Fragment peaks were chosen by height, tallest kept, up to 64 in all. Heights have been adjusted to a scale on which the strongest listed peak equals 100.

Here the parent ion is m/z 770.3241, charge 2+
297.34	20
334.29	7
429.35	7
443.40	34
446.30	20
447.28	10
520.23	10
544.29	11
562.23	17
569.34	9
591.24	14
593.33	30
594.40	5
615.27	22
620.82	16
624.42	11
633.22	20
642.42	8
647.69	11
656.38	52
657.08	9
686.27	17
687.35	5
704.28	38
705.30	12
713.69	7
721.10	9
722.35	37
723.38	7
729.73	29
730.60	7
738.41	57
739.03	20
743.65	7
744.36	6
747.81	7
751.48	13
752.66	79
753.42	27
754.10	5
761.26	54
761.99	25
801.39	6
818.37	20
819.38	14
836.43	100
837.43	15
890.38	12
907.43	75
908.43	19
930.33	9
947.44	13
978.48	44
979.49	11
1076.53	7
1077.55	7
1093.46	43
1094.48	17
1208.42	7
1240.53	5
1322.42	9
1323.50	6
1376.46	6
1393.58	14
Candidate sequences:
  IDAM(ox)DAANEM(ox)NNAK (prob. 99%)
Calculated mass: 1538.6341 Da; Mass error: -0.3 ppm; Cleavages seen: 13 of 13; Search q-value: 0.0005; Measured neutral mass: 1538.634 Da; Residues the ladder does not order: none
Ion assignments: 446.30: y4+, 593.33: y5+, 722.35: y6+, 836.43: y7+, 907.43: y8+, 978.48: y9+, 1093.46: y10+, 1240.53: y11+, 620.82: y11++, 656.38: y12++, 713.69: y13++, 562.23: b5+, 633.22: b6+, 704.28: b7+, 818.37: b8+, 947.44: b9+, 1094.48: b10+, 1208.42: b11+, 1322.42: b12+, 1393.58: b13+, 890.38: y8-NH3+, 544.29: b5-H2O+, 615.27: b6-H2O+, 686.27: b7-H2O+, 801.39: b8-NH3+, 930.33: b9-NH3+, 1077.55: b10-NH3+, 1376.46: b13-NH3+, 761.26: p-H2O++, 594.40: y5+ 13C, 723.38: y6+ 13C, 837.43: y7+ 13C, 908.43: y8+ 13C, 979.49: y9+ 13C, 1323.50: b12+ 13C

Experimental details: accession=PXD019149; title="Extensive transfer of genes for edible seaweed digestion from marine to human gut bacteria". The sample was sourced from Bacteroides thetaiotaomicron. Experimental condition: strain: 3731. Protein digestion was performed with trypsin. The measurements used LTQ Orbitrap Classic as the mass spectrometer and CID for fragmentation. Fragment tolerance: 0.5 m/z.